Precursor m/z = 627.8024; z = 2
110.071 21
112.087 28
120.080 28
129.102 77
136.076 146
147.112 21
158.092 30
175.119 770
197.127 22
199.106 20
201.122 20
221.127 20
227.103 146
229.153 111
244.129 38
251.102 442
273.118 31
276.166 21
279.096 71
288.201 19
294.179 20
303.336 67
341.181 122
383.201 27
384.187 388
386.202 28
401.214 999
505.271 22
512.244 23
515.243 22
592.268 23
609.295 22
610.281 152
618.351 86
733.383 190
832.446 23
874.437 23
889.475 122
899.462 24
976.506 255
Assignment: DYSGVDLQTTR
Assignment confidence: 0.99
PTMs: none
Formula: C52H83N15O21
Calculated monoisotopic mass: 1253.5888 Da
Mass error: +1.2 ppm
Matched intensity: 48%
Backbone bonds with an ion: 8 of 10
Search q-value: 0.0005
Taxon: Stylophora pistillata
Order taken from the database: D1-Y2, Q8-T9
Labelled peaks: 112.09 immonium R-NH3, 136.08 immonium Y, 158.09 y(1)-NH3, 175.12 y(1), 244.13 internal SGV, 251.10 a(2), 276.17 y(2), 279.10 b(2), 505.27 y(4), 618.35 y(5), 733.38 y(6), 832.45 y(7), 889.48 y(8), 976.51 y(9)

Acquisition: The proteins underwent trypsin digestion. What were the spectra measured on? Q Exactive HF.